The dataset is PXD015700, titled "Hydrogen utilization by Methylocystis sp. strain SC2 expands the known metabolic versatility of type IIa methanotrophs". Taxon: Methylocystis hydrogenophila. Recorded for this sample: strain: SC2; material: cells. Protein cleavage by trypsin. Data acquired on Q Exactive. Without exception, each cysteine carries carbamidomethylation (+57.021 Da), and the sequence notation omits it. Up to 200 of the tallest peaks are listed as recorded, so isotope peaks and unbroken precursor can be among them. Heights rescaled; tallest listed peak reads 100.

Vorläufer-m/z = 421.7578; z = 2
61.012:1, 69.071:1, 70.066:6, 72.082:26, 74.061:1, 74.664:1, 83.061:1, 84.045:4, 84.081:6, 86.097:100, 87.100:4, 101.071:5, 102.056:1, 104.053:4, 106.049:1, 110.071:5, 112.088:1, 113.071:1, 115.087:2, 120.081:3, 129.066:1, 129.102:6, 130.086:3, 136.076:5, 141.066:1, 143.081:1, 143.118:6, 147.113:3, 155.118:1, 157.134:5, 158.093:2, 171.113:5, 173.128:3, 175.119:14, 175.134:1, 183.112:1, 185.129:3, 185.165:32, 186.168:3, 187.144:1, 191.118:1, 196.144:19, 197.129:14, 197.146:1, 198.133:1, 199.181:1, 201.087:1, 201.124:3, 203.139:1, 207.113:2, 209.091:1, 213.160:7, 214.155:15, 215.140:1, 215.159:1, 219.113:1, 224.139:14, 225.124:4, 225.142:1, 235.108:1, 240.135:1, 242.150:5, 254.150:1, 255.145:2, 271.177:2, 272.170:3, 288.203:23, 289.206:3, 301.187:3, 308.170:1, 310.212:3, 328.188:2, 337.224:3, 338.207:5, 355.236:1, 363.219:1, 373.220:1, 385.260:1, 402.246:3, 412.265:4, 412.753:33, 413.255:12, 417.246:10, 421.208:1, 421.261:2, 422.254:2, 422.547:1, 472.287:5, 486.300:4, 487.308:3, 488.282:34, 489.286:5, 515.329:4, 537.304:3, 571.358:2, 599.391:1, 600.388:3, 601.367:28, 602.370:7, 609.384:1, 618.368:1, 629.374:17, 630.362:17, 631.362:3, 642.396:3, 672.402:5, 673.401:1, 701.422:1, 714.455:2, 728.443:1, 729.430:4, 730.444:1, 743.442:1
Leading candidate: QLIAEIR (99%)
Theoretical neutral mass: 841.5022 Da
Error: -1.3 ppm
Bond coverage: 6 of 6
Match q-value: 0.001
Source protein: Hemerythrin domain-containing protein (F7D13_12025, A0ABX6EJR3)
Location: 106-112
Precursor neutral mass: 841.501 Da
Residues whose order the peaks leave open: none
Peak labels:
175.119: y(1)
288.203: y(2)
417.246: y(3)
488.282: y(4)
601.367: y(5)
301.187: y(5)^2+
714.455: y(6)
242.150: b(2)
355.236: b(3)
158.093: y(1)-17
271.177: y(2)-17
224.139: b(2)-18
225.124: b(2)-17
337.224: b(3)-18
338.207: b(3)-17
537.304: b(5)-18
101.071: a(1)
214.155: a(2)
412.753: precursor-18^2+
157.134: int IA-28
185.129: int IA
201.087: int AE
84.045: imm E-18
86.097: imm L/I
102.056: imm E
112.088: imm R-17
87.100: imm L/I M+1
215.159: a(2) M+1
225.142: b(2)-18 M+1
289.206: y(2) M+1
413.255: precursor-18^2+ M+1
489.286: y(4) M+1
602.370: y(5) M+1